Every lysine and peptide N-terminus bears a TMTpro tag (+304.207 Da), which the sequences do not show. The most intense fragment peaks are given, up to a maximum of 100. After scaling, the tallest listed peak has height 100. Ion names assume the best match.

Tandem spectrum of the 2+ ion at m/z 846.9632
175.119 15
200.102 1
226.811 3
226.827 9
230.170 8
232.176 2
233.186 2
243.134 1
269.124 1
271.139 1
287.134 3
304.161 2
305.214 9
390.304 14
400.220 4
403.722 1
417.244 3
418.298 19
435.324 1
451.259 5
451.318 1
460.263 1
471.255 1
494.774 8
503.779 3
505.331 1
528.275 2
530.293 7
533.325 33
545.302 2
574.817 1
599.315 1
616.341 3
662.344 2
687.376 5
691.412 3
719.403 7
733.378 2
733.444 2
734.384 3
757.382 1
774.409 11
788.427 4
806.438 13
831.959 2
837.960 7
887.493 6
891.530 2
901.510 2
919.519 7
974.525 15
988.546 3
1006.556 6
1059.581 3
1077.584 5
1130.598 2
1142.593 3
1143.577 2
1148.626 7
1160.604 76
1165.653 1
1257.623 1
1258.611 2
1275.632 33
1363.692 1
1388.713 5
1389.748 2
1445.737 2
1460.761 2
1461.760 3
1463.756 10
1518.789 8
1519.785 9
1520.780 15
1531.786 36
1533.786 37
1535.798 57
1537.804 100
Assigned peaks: 175.119 is y1 +R | 304.161 is y2 +E | 417.244 is y3 +L | 545.302 is y4 +Q | 616.341 is y5 +A | 687.376 is y6 +A | 774.409 is y7 +S | 887.493 is y8 +L | 974.525 is y9 +S | 1160.604 is y10 +W | 1275.632 is y11 +D | 418.298 is b1 +I | 533.325 is b2 +D | 719.403 is b3 +W | 806.438 is b4 +S | 919.519 is b5 +L | 1006.556 is b6 +S | 1077.584 is b7 +A | 1148.626 is b8 +A | 287.134 is y2-NH3 | 400.220 is y3-NH3 | 528.275 is y4-NH3 | 599.315 is y5-NH3 | 757.382 is y7-NH3 | 1142.593 is y10-H2O | 1143.577 is y10-NH3 | 1257.623 is y11-H2O | 1258.611 is y11-NH3 | 788.427 is b4-H2O | 901.510 is b5-H2O | 988.546 is b6-H2O | 1059.581 is b7-H2O | 390.304 is a1 | 505.331 is a2 | 691.412 is a3 | 891.530 is a5 | 837.960 is precursor-H2O^2 | 200.102 is int(AQ) | 243.134 is int(LE) | 271.139 is int(AAQ) | 305.214 is tag ion
Possible sequences:
1. IDWSLSAAQLER: almost certain, 99%
Calculated mass: 1691.9167 Da; Precursor error: -2.9 ppm; Matched intensity: 49%; Bonds covered: 11 of 11; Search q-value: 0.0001; Precursor neutral mass: 1691.912 Da; Residues whose order the peaks leave open: none

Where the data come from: The proteins underwent trypsin digestion. MS used: Orbitrap Fusion Lumos.